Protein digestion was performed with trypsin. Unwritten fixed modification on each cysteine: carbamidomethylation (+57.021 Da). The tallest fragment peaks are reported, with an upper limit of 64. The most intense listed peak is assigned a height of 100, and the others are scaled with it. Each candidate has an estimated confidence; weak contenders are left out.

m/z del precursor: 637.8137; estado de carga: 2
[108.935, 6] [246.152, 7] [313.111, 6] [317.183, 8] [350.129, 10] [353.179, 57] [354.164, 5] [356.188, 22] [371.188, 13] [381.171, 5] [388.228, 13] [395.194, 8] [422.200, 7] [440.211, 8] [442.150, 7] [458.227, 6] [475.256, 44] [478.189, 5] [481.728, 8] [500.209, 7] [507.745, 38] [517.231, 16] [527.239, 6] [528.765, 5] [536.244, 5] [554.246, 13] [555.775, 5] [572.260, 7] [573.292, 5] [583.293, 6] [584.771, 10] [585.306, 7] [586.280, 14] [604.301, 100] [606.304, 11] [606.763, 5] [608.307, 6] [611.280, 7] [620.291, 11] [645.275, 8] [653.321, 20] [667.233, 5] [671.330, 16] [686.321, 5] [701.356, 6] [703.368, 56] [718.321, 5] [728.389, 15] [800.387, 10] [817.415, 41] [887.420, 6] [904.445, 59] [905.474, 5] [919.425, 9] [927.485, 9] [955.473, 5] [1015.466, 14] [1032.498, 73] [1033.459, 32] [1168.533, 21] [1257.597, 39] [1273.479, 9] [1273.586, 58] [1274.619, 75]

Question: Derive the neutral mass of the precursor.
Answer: A neutral mass of 1273.613 Da follows from (m/z − 1.00728) × 2.

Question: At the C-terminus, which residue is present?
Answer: Arginine (R)

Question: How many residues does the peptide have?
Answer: The peptide has 12 residues.

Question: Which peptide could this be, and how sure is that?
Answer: ELQSNVESAAAR
Reliability: 99%

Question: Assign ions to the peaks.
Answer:
246.15,y2
388.23,y4
475.26,y5
604.30,y6
703.37,y7
817.42,y8
904.45,y9
1032.50,y10
573.29,y11++
371.19,b3
458.23,b4
572.26,b5
671.33,b6
800.39,b7
887.42,b8
586.28,y6-H2O
1015.47,y10-NH3
507.75,y10-H2O++
353.18,b3-H2O
354.16,b3-NH3
440.21,b4-H2O
554.25,b5-H2O
653.32,b6-H2O
1274.62,p